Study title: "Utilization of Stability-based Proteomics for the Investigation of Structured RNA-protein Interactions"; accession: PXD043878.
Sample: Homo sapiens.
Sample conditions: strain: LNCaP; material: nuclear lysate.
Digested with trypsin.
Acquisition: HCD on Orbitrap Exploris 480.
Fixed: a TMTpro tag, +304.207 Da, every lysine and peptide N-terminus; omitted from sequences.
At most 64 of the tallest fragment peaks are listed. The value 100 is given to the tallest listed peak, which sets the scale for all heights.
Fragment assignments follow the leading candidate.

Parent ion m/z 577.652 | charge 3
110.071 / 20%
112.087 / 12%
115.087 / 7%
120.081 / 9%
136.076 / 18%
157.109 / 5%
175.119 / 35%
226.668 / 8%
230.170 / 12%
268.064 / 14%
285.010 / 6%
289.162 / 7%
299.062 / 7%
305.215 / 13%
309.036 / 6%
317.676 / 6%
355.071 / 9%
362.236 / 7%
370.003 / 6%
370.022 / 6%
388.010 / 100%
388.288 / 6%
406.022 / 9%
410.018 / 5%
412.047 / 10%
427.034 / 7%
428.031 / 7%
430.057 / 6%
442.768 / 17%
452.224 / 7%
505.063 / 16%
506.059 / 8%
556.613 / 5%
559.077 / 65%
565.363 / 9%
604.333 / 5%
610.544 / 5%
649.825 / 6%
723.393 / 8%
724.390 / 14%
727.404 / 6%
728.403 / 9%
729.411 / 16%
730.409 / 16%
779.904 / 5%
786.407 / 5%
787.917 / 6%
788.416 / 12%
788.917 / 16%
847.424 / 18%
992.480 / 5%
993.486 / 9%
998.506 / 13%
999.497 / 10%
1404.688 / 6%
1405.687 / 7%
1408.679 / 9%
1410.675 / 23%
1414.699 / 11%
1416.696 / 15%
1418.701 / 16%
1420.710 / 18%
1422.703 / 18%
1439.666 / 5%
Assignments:
ion	m/z
imm. Y	136.076
b5	847.424
y5^2	442.768
cleaved tag	305.215
imm. R-NH3	112.087
y3	565.363
b1	362.236
b3	604.333
b6-H2O	992.480
Assignment: GQNQDYRGGK - fairly high, 90%
Formula: C61[13C]14H121N19[15N]4O23 | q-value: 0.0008 | Observed mass: 1729.934 Da | Residues the ladder does not order: Q2-N3, Q4-D5, Y6-R7, G8-K10